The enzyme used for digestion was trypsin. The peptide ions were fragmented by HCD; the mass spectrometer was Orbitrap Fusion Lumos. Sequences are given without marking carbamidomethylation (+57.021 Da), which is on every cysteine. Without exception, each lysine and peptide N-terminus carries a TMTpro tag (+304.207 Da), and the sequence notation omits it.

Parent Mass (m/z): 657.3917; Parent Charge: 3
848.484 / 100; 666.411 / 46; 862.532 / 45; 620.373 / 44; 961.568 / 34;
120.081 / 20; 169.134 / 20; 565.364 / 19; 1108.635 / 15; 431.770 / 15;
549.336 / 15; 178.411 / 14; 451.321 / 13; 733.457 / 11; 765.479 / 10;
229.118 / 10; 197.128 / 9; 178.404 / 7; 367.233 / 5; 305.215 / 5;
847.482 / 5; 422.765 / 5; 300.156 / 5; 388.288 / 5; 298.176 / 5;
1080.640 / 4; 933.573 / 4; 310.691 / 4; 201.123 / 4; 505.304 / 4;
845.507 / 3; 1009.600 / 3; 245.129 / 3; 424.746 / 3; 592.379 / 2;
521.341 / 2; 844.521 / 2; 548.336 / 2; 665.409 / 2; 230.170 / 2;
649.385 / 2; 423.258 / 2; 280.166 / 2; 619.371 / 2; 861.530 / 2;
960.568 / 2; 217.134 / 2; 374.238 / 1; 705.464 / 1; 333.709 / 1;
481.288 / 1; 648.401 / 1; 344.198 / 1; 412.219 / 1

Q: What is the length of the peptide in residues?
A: The peptide is 12 residues long.

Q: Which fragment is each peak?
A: 848.484 (b5), 666.411 (y3), 862.532 (y5), 620.373 (b3), 961.568 (b6), 120.081 (imm F), 169.134 (int PV-CO), 565.364 (y2), 1108.635 (b7), 431.770 (y5 2+), 549.336 (b2), 451.321 (y1), 733.457 (b4), 765.479 (y4), 229.118 (int ID), 197.128 (int PV), 305.215 (tag ion), 422.765 (y5-H2O 2+), 300.156 (int AID), 298.176 (int PVT), 1080.640 (a7), 933.573 (a6), 201.123 (int VT), 505.304 (y6 2+), 845.507 (y5-NH3), 1009.600 (y6), 245.129 (int FP), 592.379 (a3), 521.341 (a2), 844.521 (y5-H2O), 548.336 (y2-NH3), 649.385 (y3-NH3), 423.258 (y5-NH3 2+), 280.166 (int PVT-H2O), 217.134 (int FP-CO), 374.238 (y4-H2O 2+), 705.464 (a4), 333.709 (y3 2+), 648.401 (y3-H2O), 344.198 (int FPV), 412.219 (int PVTN)

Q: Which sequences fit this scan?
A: PFAIDIFPVTNK - confident

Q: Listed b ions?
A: b2, b3, b4, b5, b6 and b7.

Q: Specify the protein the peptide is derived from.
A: Inactive C-alpha-formylglycine-generating enzyme 2 (SUMF2, Q8NBJ7), residues 61 to 72.